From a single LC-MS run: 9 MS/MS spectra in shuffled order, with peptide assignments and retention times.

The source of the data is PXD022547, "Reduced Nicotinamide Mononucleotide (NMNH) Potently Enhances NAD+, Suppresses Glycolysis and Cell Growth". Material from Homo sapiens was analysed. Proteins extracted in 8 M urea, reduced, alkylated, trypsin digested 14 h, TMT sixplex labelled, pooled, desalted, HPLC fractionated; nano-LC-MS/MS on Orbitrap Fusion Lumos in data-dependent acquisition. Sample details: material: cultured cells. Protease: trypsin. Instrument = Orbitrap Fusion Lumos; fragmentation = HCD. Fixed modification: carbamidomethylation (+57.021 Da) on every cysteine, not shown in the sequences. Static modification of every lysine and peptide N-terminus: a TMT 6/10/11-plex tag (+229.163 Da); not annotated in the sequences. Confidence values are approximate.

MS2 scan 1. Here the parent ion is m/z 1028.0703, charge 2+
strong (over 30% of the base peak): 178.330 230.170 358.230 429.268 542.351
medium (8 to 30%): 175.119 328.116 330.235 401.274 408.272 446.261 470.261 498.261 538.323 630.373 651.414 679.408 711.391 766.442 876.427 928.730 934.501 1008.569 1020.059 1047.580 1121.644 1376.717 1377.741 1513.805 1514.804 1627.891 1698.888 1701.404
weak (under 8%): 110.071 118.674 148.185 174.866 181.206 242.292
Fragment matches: y1 +R = 175.12; y7 = 934.50; y8 +L = 1047.58; y11 +SLE = 1376.72; y12 +H = 1513.81; b1 +Q = 358.23; b2 +A = 429.27; b3 +L = 542.35; b4 +H = 679.41; b5 +S = 766.44; b7 +LE = 1008.57; b8 +L = 1121.64; b10^2+ +HY = 711.39; a1 = 330.24; a2 = 401.27; a4 = 651.41; imm. H = 110.07; tag ion = 230.17
Best candidate: QALHSLELHYQAFLR (confidence 99%)
Eluted at 60.2 min

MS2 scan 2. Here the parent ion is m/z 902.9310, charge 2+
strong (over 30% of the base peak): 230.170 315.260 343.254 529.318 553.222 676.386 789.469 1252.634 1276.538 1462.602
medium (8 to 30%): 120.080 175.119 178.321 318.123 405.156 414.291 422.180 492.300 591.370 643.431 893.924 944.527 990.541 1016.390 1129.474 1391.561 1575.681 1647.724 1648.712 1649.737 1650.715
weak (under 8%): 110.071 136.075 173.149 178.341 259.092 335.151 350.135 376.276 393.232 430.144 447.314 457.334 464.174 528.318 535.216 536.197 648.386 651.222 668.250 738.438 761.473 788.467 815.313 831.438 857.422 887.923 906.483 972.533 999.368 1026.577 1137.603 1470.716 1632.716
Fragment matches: y1 +R = 175.12; y2 +C = 335.15; y3 +S = 422.18; y4 +M = 553.22; y5 +D = 668.25; y6 +F = 815.31; y8 +NS = 1016.39; y9 +L = 1129.47; y10 +F = 1276.54; y11 +D = 1391.56; y12 +A = 1462.60; b1 +I = 343.25; b2 +A = 414.29; b3 +D = 529.32; b4 +F = 676.39; b5 +L = 789.47; b7 +NS = 990.54; b8 +F = 1137.60; b9 +D = 1252.63; b11 +MS = 1470.72; y2-17 = 318.12; y3-17 = 405.16; y4-18 = 535.22; y4-17 = 536.20; y5-17 = 651.22; y8-17 = 999.37; b7-18 = 972.53; a1 = 315.26; a4 = 648.39; a5 = 761.47; parent-18^2+ = 893.92; internal SFD = 350.14; internal NSFD = 464.17; imm. F = 120.08; tag ion = 230.17
Best candidate: IADFLNSFDMSCR (confidence 99%)
Eluted at 93.2 min

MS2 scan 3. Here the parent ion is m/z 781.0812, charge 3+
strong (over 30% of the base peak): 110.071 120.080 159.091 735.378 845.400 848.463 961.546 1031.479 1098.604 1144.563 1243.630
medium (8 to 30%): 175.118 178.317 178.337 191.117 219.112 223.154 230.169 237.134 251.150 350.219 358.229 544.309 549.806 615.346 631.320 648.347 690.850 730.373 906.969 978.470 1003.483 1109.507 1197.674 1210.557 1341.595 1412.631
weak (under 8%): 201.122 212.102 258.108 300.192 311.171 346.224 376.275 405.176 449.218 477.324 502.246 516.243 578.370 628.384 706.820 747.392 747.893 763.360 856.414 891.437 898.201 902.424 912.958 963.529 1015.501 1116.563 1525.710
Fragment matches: y1 +R = 175.12; y5 = 648.35; y6 +S = 735.38; y7 +I = 848.46; y8 +L = 961.55; y9 +H = 1098.60; y9^2+ = 549.81; y10 +V = 1197.67; b1 +Q = 358.23; b2 +W = 544.31; b3 +A = 615.35; b4 +D = 730.37; b5 +D = 845.40; b6 +W = 1031.48; b7 +L = 1144.56; b8 +V = 1243.63; b9^2+ +H = 690.85; b10^2+ +L = 747.39; y5-17 = 631.32; a6 = 1003.48; a7 = 1116.56; internal IS = 201.12; internal PN = 212.10; internal HL-28 = 223.15; internal VH = 237.13; internal HL = 251.15; internal PNV = 311.17; internal LVH = 350.22; imm. H = 110.07; imm. W = 159.09; tag ion = 230.17; b10^2+ M+1 = 747.89
Best candidate: QWADDWLVHLISPNVYR (confidence 99%)
Eluted at 100.2 min

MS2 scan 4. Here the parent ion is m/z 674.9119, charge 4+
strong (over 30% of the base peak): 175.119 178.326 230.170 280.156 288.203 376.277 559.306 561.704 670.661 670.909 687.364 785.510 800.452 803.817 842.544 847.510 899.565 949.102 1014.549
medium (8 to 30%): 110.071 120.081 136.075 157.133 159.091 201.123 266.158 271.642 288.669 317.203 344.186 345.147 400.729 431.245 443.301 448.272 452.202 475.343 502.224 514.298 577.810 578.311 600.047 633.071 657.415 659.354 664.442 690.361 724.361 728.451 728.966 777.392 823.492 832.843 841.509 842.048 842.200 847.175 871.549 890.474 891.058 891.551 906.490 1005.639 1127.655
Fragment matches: y1 +R = 175.12; y2 +I = 288.20; y4 +PE = 514.30; y5 +K = 871.55; y7^2+ +KV = 664.44; y7^3+ = 443.30; y8^2+ +E = 728.97; y9^2+ +I = 785.51; y10^2+ +I = 842.05; y10^3+ = 561.70; y11^2+ +D = 899.57; y11^3+ = 600.05; y12^2+ +V = 949.10; y12^3+ = 633.07; y13^2+ +L = 1005.64; b1 +S = 317.20; b2 +N = 431.25; b3 +Q = 559.31; b4 +Q = 687.36; b5 +L = 800.45; b7 +VD = 1014.55; b13^3+ = 728.45; b15^3+ +PE = 803.82; b16^3+ +I = 841.51; y11-17^2+ = 891.06; parent-17^4+ = 670.66; tag ion = 230.17; parent-17^4+ M+1 = 670.91; y10^2+ M+1 = 842.54
Best candidate: SNQQLVDIIEKVKPEIR (confidence 99%)
Eluted at 78.3 min

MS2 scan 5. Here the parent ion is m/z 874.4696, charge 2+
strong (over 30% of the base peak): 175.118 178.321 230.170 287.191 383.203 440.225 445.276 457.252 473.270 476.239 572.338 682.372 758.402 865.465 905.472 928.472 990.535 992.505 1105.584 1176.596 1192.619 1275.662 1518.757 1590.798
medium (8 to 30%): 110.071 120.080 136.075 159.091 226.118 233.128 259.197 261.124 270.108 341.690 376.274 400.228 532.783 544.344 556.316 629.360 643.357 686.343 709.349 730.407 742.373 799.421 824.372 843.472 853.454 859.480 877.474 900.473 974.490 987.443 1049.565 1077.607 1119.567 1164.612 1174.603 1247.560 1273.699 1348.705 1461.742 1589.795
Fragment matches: y1 +R = 175.12; y3 +PQ = 400.23; y4 +G = 457.25; y5 +V = 556.32; y6 +S = 643.36; y8 +SL = 843.47; y9 +F = 990.54; y10 +E = 1119.57; y11 +G = 1176.60; y12 +V = 1275.66; y13 +W = 1461.74; b1 +G = 287.19; b2 +W = 473.27; b3 +V = 572.34; b4 +G = 629.36; b5 +E = 758.40; b6 +F = 905.47; b7 +S = 992.51; b8 +L = 1105.58; b9 +S = 1192.62; b11 +VG = 1348.71; y3-17 = 383.20; y4-17 = 440.23; b7-18 = 974.49; b9-18 = 1174.60; a1 = 259.20; a2 = 445.28; a3 = 544.34; a5 = 730.41; a6 = 877.47; parent-18^2+ = 865.47; internal PQ = 226.12; imm. F = 120.08; imm. W = 159.09; tag ion = 230.17
Best candidate: GWVGEFSLSVGPQR (confidence 99%)
Eluted at 75.2 min

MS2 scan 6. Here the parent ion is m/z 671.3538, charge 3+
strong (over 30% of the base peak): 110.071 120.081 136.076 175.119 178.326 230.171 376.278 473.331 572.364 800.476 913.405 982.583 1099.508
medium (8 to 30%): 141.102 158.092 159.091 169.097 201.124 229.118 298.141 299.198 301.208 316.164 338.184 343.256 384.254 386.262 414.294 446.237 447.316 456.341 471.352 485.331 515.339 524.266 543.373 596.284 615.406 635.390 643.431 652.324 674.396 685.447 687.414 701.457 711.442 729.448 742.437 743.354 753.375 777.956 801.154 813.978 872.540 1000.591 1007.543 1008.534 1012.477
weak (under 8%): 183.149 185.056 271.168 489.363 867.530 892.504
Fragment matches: y1 +R = 175.12; y2 +Y = 338.18; y3 +W = 524.27; y4 +Q = 652.32; y5 +T = 753.38; y6 +C = 913.41; y7 +V = 1012.48; y8 +S = 1099.51; b1 +A = 301.21; b2 +L = 414.29; b3 +T = 515.34; b4 +G = 572.36; b5 +I = 685.45; b6 +D = 800.48; b8 +LS = 1000.59; y1-17 = 158.09; b8-18 = 982.58; internal LS = 201.12; internal ID = 229.12; imm. Y = 136.08; imm. W = 159.09; tag ion = 230.17
Best candidate: ALTGIDLSVCTQWYR (confidence 99%)
Eluted at 84.4 min

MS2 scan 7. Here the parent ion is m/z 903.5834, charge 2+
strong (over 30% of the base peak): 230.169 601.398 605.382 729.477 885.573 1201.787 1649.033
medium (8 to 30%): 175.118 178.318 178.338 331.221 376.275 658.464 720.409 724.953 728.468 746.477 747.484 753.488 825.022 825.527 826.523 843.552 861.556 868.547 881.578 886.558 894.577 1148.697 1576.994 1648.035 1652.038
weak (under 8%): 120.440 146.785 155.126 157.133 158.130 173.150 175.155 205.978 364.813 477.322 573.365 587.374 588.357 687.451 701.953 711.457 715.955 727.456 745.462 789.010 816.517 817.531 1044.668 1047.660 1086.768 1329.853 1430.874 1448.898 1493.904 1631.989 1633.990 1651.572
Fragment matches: y1 +K = 376.28; y2 +T = 477.32; y3 +Q = 605.38; y4 +D = 720.41; y6 +AK = 1148.70; y7^2+ +K = 753.49; b2 +AK = 658.46; b4 +AK = 1086.77; b5 +D = 1201.79; b5^2+ = 601.40; b6 +Q = 1329.85; b7 +T = 1430.87; b7^2+ = 715.96; y3-18 = 587.37; y3-17 = 588.36; parent-18^2+ = 894.58; tag ion = 230.17
Best candidate: AKAKDQTK (confidence 99%)
Eluted at 23.2 min

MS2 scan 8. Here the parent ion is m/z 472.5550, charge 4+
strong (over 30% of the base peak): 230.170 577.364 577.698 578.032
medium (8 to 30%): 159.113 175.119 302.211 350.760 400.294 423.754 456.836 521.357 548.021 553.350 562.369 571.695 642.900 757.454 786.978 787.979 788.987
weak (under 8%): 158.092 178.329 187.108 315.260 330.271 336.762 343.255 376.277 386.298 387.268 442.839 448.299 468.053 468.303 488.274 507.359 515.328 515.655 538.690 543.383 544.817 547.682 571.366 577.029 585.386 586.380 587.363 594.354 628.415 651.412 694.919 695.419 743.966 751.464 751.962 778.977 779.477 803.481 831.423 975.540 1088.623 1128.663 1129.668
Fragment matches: y1 +R = 175.12; y3^2+ +KA = 302.21; y5^2+ +QD = 423.75; y6 +E = 975.54; y6^2+ = 488.27; y7 +L = 1088.62; y7^2+ = 544.82; y8^2+ +V = 594.35; y9^3+ +K = 515.66; b1 +I = 343.26; b2^2+ +K = 350.76; b3^2+ +V = 400.29; b4^2+ +L = 456.84; b5^2+ +E = 521.36; b6^2+ +Q = 585.39; b7^2+ +D = 642.90; b8^3+ +K = 548.02; b9^3+ +A = 571.70; y1-17 = 158.09; a1 = 315.26; parent-18^4+ = 468.05; parent-17^4+ = 468.30; tag ion = 230.17
Best candidate: IKVLEQDKAR (confidence 99%)
Eluted at 37.1 min

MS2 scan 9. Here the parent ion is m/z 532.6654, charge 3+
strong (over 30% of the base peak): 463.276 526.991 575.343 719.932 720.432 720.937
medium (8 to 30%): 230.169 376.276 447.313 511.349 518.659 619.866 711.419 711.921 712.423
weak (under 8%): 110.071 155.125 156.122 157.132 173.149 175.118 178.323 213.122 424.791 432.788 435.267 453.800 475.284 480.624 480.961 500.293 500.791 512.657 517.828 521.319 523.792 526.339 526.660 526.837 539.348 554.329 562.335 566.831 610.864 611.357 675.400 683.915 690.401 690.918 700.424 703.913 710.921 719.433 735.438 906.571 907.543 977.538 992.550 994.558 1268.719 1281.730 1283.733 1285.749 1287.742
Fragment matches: y1 +K = 376.28; y2 +A = 447.31; y3 +D = 562.34; y4 +Q = 690.40; b3^2+ +KYR = 453.80; b4^2+ +Q = 517.83; b5^2+ +D = 575.34; b6^2+ +A = 610.86; b5-17^2+ = 566.83; parent-18^3+ = 526.66; parent-17^3+ = 526.99; tag ion = 230.17
Best candidate: KYRQDAK (confidence 90%)
Eluted at 21.5 min